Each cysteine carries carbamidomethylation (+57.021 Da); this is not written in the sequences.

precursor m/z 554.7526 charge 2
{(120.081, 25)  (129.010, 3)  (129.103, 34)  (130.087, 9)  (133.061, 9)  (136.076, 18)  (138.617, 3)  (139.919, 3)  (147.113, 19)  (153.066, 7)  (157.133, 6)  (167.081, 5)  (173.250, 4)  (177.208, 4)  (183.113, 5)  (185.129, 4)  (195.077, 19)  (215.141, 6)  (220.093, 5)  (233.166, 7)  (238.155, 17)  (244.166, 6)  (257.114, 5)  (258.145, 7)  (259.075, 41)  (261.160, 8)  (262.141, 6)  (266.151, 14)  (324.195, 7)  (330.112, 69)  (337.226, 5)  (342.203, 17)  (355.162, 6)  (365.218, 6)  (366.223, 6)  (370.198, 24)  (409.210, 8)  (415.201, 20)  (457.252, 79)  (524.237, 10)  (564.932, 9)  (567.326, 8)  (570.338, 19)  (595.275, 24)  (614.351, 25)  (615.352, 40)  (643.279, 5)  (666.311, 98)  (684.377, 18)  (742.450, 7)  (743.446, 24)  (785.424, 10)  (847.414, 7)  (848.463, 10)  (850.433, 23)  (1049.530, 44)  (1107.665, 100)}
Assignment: [-17.0265]-QM[+15.9949]AIAADFDK - 99%
Mods: cyclisation to pyroglutamate on the N-terminus and oxidation on M2 | Chemical formula: C48H73N11O17S | Monoisotopic mass: 1107.4907 Da | Mass error: -0.0 ppm | Explained intensity: 37% | Backbone bonds with an ion: 8 of 9 | Observed mass: 1107.491 Da | Residues the ladder does not order: Q1-M2
Fragment ions: 120.081 = imm. F; 129.103 = y1-H2O; 130.087 = y1-NH3; 147.113 = y1; 195.077 = b2-CH4SO; 259.075 = b2; 262.141 = y2; 330.112 = b3; 409.210 = y3; 524.237 = y4; 595.275 = y5; 666.311 = y6; 850.433 = y8

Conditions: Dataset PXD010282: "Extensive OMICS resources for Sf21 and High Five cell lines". The study covers Spodoptera frugiperda and Trichoplusia ni. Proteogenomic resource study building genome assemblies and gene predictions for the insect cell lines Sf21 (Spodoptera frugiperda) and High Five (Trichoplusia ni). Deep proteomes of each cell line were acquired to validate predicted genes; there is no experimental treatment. Sample details: strain: High Five; material: cells; extract: tryptic peptides, high pH reversed-phase prefractionated; method: MaxQuant Andromeda peak list, HCD FTMS. Protease: trypsin. The peak lists were processed by MaxQuant, which moves fragments of known charge to their 1+ m/z.